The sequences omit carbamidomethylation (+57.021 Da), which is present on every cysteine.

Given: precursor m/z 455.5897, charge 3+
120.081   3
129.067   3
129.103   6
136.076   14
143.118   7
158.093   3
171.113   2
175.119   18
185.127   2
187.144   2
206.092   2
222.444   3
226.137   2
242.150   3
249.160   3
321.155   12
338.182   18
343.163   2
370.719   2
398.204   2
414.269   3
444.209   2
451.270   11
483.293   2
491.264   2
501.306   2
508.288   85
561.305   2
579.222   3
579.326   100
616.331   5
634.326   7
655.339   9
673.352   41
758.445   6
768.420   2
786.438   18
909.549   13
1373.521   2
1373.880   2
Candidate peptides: {"KTIASDGIAGLYR": 0.99}
Modifications: none
Formula: C60H101N17O19
Intensity explained: 87%
Cleavages seen: 9 of 12
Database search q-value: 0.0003
Protein match: ADP/ATP translocase (SMACR_08176, A0A8S8ZKH8)
Position in protein: 170-182
Species: Sordaria macrospora
Precursor neutral mass: 1363.747 Da
Residues whose order the peaks leave open: K1-A4
Assignments:
- y1, 175.119
- y2, 338.182
- y3, 451.270
- y3(2+), 226.137
- y4, 508.288
- y5, 579.326
- b4, 414.269
- b5, 501.306
- b6, 616.331
- b7, 673.352
- b8, 786.438
- y1-NH3, 158.093
- y2-NH3, 321.155
- y4-NH3, 491.264
- b5-H2O, 483.293
- b5-H2O(2+), 242.150
- b7-H2O, 655.339
- b8-H2O, 768.420
- a8, 758.445
- AG internal, 129.067
- GI-CO internal, 143.118
- GI internal, 171.113
- IA internal, 185.127
- immonium Y, 136.076

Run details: Sample species: Sordaria macrospora. The study asks which proteins interact with the putative nucleoporin POM33 in Sordaria macrospora, and whether it anchors the STRIPAK complex. TagRFP-T pulldowns from a POM33-TagRFP-T complemented deletion strain were compared with a free TagRFP-T control strain, with three biological replicates in two independent experiments, followed by label-free quantification. Sample conditions: material: mycelium; medium: biomalt maize medium (BMM), liquid; time: 3 days growth; extract: anti-TagRFP-T pulldown, in-gel tryptic digest. Digestion: trypsin. Instrument for these spectra: Q Exactive HF. Fragment peaks have been charge-reduced to 1+ wherever their charge could be determined.